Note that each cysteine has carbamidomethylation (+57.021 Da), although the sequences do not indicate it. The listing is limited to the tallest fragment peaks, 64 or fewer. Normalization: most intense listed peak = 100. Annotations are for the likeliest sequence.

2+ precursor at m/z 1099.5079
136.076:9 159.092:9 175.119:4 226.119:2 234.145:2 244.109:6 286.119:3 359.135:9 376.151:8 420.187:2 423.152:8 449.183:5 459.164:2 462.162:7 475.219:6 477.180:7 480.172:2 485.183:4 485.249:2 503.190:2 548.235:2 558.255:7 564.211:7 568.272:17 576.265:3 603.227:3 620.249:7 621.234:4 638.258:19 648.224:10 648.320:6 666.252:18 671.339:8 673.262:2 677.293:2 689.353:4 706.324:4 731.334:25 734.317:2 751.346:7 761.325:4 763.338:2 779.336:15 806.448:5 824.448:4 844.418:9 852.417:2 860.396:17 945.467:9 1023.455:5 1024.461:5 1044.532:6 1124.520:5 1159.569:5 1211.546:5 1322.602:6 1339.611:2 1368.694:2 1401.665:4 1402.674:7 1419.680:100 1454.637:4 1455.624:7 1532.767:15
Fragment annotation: y2 +SK at 234.15; y5 +GYN at 568.27; y6 +Y at 731.33; y7 +I at 844.42; y8 +T at 945.47; y9 +V at 1044.53; y10 +D at 1159.57; y12 +PY at 1419.68; y13 +I at 1532.77; b4 at 423.15; b5 +G at 480.17; b6 +W at 666.25; b7 +I at 779.34; y12-H2O at 1401.67; b5-H2O at 462.16; b7-H2O at 761.33; a6 at 638.26; a7 at 751.35; internal-GW at 244.11; internal-DGW at 359.14; internal-PYD at 376.15; internal-PYDV at 475.22; internal-PYDVT at 576.27; internal-PYDVTI at 689.35; imm Y at 136.08; imm W at 159.09; y12-H2O iso1 at 1402.67
Peptide call: SGYDGWIPYDVTIYGYNSK (confidence 99%)
Modified residues: none
Formula: C103H140N22O32
Precursor error: +0.4 ppm
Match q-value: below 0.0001
Protein: Polygalacturonase (A0A3Q7FTL7)
Location: 128-146
Observed mass: 2197.001 Da

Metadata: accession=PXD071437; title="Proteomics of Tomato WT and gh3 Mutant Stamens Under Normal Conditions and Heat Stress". Species of origin: Solanum lycopersicum. Experimental condition: strain: Micro-Tom; material: stamens from 10 mm floral buds. The protease used was trypsin. Acquired on Q Exactive.